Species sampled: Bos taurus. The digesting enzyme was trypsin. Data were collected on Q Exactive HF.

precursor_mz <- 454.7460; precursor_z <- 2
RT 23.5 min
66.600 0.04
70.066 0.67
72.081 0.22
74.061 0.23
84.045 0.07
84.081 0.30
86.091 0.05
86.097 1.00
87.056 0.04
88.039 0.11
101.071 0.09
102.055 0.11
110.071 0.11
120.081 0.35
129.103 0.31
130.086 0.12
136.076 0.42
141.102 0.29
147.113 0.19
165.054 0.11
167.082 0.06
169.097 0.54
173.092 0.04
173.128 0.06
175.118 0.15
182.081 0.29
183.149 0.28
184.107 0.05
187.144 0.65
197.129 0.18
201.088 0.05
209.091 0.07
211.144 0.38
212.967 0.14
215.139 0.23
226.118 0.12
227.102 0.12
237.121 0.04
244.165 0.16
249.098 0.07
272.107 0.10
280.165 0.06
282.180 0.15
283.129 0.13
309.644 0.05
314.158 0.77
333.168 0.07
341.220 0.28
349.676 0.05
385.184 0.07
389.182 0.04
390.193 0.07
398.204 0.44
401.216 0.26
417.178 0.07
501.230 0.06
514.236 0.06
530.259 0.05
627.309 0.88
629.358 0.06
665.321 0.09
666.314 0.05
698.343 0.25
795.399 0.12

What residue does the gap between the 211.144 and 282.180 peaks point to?
It works out to 71.036, which fits alanine (A) (residue mass 71.037).

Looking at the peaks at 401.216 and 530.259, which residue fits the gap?
Subtraction gives 129.043, which matches the residue mass of glutamate (E) (129.043).

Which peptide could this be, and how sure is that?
{"LPAPEPER": "99%"}

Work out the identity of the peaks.
70.066	immonium P
84.045	immonium E-H2O
86.097	immonium L/I
102.055	immonium E
141.102	internal-PA-CO
169.097	internal-PA
175.118	y1
183.149	a2
209.091	internal-PE-H2O
211.144	b2
227.102	internal-PE
282.180	b3
314.158	y5++
349.676	y6++
398.204	y7++
401.216	y3
530.259	y4
627.309	y5
698.343	y6
795.399	y7

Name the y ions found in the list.
y1, y3, y4, y5, y6 and y7.